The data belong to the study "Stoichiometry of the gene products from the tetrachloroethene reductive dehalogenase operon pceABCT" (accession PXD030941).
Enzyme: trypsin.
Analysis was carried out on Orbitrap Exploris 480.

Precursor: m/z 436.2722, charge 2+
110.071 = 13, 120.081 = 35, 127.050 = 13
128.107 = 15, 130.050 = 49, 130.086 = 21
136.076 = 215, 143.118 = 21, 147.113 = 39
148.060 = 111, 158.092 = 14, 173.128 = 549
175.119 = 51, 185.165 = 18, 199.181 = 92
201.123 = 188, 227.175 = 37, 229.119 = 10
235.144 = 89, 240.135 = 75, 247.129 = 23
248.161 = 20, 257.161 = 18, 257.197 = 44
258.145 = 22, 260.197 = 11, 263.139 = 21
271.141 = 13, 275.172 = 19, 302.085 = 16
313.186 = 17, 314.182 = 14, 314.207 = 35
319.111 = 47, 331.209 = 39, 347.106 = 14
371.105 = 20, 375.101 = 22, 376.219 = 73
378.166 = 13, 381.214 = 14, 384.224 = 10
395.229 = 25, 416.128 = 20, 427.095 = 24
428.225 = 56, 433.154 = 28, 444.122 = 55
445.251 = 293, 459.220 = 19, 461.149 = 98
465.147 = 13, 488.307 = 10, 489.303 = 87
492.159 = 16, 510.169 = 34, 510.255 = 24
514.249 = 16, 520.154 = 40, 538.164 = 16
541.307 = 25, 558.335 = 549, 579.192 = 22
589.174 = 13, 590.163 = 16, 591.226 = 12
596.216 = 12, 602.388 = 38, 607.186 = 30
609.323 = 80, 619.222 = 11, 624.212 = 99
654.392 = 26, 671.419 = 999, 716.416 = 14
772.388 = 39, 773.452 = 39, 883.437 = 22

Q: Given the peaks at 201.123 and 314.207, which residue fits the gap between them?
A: The interval measures 113.084 and matches leucine or isoleucine (L/I), residue mass 113.084.

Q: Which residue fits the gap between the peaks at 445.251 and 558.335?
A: Measured gap 113.084 versus residue mass 113.084: a match to leucine or isoleucine (L/I).

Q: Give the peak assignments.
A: 175.12 (y_1); 331.21 (y_3); 445.25 (y_4); 558.34 (y_5); 671.42 (y_6); 201.12 (b_2); 314.21 (b_3); 158.09 (y_1-17); 257.16 (y_2-17); 314.18 (y_3-17); 428.23 (y_4-17); 541.31 (y_5-17); 654.39 (y_6-17); 173.13 (a_2); 199.18 (II-28 internal); 227.18 (II internal); 271.14 (NGV internal); 384.22 (INGV internal)

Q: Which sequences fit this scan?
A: SIIINGVR - 98%